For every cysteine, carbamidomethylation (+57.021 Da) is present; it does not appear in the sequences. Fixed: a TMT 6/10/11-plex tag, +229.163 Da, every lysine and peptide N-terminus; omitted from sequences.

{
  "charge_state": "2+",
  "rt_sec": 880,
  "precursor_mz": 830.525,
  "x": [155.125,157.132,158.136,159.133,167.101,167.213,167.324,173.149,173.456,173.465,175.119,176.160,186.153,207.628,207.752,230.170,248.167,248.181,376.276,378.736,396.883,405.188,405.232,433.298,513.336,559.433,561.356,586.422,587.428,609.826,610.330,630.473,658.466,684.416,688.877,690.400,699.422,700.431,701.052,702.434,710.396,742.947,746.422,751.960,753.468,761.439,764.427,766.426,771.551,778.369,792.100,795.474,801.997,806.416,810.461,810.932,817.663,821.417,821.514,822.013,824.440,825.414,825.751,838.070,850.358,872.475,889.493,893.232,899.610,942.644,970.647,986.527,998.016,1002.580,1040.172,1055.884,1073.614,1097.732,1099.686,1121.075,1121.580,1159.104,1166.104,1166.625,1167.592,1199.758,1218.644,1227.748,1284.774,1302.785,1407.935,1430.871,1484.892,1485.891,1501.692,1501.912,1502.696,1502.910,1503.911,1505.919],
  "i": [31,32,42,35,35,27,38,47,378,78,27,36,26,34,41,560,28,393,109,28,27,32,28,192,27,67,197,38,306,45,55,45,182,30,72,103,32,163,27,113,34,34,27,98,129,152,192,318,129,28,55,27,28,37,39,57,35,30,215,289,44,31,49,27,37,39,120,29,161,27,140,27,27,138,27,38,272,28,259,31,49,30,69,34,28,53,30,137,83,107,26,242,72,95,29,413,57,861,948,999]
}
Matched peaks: 376.276 (y1+), 433.298 (y2+), 561.356 (y3+), 690.400 (y4+), 761.439 (y5+), 889.493 (y6+), 1002.580 (y7+), 1073.614 (y8+), 587.428 (b1+), 658.466 (b2+), 771.551 (b3+), 899.610 (b4+), 970.647 (b5+), 1099.686 (b6+), 1227.748 (b7+), 1284.774 (b8+), 872.475 (y6-NH3+), 559.433 (a1+), 630.473 (a2+), 1199.758 (a7+), 821.514 (parent-H2O++), 822.013 (parent-NH3++), 230.170 (intact tag)
Candidate: KALQAEQGK (confident)
Mods: only the fixed ones
Calculated monoisotopic mass: 1659.0288 Da
Explained intensity: 34%
Bond coverage: 8 of 8
Taxon: Homo sapiens
Measured neutral mass: 1659.035 Da

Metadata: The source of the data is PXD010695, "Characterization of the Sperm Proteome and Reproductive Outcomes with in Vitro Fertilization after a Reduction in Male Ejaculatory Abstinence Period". Source species: Homo sapiens. Recorded for this sample: material: sperm from semen; clinical group: normal. Proteins were proteolysed with trypsin. Instrument: Orbitrap Fusion, HCD.